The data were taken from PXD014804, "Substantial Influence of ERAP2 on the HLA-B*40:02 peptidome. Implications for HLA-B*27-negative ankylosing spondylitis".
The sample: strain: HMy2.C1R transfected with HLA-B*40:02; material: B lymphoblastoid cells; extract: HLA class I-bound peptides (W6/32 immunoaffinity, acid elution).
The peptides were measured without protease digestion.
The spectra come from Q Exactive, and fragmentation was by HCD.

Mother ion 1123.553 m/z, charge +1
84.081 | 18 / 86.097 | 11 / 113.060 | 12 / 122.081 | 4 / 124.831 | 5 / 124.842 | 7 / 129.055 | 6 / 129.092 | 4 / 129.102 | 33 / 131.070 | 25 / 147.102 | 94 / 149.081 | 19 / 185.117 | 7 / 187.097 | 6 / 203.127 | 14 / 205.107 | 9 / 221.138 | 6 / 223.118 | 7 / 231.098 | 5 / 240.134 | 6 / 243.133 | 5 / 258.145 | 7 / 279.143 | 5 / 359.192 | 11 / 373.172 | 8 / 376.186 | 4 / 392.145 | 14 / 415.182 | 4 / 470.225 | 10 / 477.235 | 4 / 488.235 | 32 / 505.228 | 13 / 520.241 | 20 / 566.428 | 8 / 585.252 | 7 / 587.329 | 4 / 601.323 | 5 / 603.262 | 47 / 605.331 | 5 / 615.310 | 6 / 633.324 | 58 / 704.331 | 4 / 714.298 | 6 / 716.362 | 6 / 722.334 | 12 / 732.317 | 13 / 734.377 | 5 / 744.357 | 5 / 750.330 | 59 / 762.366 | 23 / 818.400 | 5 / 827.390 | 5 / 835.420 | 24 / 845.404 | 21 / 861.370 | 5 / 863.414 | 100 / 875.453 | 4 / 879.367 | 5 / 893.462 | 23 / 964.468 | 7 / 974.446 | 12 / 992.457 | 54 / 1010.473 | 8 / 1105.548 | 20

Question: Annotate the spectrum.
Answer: 84.081: imm. K-NH3, 86.097: imm. L/I, 231.098: b2, 240.134: int(EK-H2O), 243.133: y2-H2O, 258.145: int(EK), 359.192: b3, 373.172: int(KED), 376.186: int(DFI), 392.145: int(EDF), 470.225: b4-H2O, 488.235: b4, 505.228: int(EDFI), 520.241: int(KEDF), 585.252: b5-H2O, 603.262: b5, 722.334: a6, 732.317: b6-H2O, 750.330: b6, 835.420: a7, 845.404: b7-H2O, 863.414: b7, 875.453: y7-H2O, 893.462: y7, 964.468: a8, 974.446: b8-H2O, 992.457: b8, 1105.548: precursor-H2O

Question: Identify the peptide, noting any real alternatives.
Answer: TEKEDFIEL (prob. 99%)

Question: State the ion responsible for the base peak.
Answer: The ion b7 gives the peak at m/z 863.414; it corresponds to the first 7 residues (TEKEDFI), charge 1+.

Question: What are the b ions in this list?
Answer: b2, b3, b4, b5, b6, b7 and b8.

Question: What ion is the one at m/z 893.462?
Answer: The peak at m/z 893.462 is y7: the last 7 residues (KEDFIEL), charge 1+.

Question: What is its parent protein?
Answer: Glucocorticoid receptor (NR3C1, P04150), residues 278 to 286.